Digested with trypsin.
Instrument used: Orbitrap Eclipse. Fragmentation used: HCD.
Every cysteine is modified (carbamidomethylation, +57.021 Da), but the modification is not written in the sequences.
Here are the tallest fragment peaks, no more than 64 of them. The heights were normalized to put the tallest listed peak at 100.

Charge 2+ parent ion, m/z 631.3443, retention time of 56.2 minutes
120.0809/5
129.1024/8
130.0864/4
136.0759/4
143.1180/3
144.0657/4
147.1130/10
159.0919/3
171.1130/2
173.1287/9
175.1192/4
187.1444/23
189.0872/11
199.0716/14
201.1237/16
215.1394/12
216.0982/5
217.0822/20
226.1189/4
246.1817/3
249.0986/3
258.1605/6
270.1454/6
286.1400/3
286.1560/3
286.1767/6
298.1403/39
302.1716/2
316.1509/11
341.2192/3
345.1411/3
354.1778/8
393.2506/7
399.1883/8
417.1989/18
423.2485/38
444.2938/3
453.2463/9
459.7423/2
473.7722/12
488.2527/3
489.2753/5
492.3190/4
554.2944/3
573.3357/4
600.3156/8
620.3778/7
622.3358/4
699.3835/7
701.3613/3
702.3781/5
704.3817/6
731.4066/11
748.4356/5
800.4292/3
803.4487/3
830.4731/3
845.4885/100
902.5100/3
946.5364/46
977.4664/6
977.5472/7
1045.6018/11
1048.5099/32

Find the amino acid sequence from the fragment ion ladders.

The precursor, m/z 631.3443 with charge state 2+, has neutral mass 1260.674 Da.

Beginning at water plus a proton (19.018), read the y ions from the C-terminus:
y1 147.1130: +128.0952 = K
y2 246.1817: +99.0687 = V
y3 393.2506: +147.0689 = F
y4 492.3190: +99.0684 = V
y5 620.3778: +128.0588 = Q
y6 748.4356: +128.0578 = Q
y7 845.4885: +97.0529 = P
y8 946.5364: +101.0479 = T
y9 1045.6018: +99.0654 = V
From the end of the y ladder to the whole peptide (MH+): 216.08 = a gap consistent with D + T, or E + S

We read the b series from the N-terminus, starting from a proton (1.007):
b2 217.0822: +216.0749 = a gap consistent with D + T, or E + S
b3 316.1509: +99.0687 = V
b4 417.1989: +101.0480 = T

Sequence with mass gaps: <216.0749>VTPQQVFVK.

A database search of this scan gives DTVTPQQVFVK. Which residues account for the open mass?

216.0749: DT, 216.075 by calculation
Calculated mass 1260.671 Da; observed 1260.674 Da.

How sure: very strong, 99%
Fragment matches:
- imm. F, 120.08
- y1-H2O, 129.10
- y1-NH3, 130.09
- y1, 147.11
- internal TV-CO, 173.13
- a2, 189.09
- b2-H2O, 199.07
- internal TV, 201.12
- b2, 217.08
- internal PQ, 226.12
- y2, 246.18
- b3-H2O, 298.14
- internal TVT, 302.17
- b3, 316.15
- internal PQQ, 354.18
- y3, 393.25
- b4-H2O, 399.19
- b4, 417.20
- y7++, 423.25
- internal PQQV, 453.25
- y8++, 473.77
- y4, 492.32
- internal PQQVF, 600.32
- y5, 620.38
- precursor-H2O++, 622.34
- internal PQQVFV, 699.38
- y6-NH3, 731.41
- y6, 748.44
- y7, 845.49
- y8, 946.54
- y9, 1045.60
Likely interfering peptide: WVFKEEGVLR (2+), giving y1 175.12, b2 286.16, y4 444.29, y5 573.34, y6 702.38, y7 830.47, y8 977.55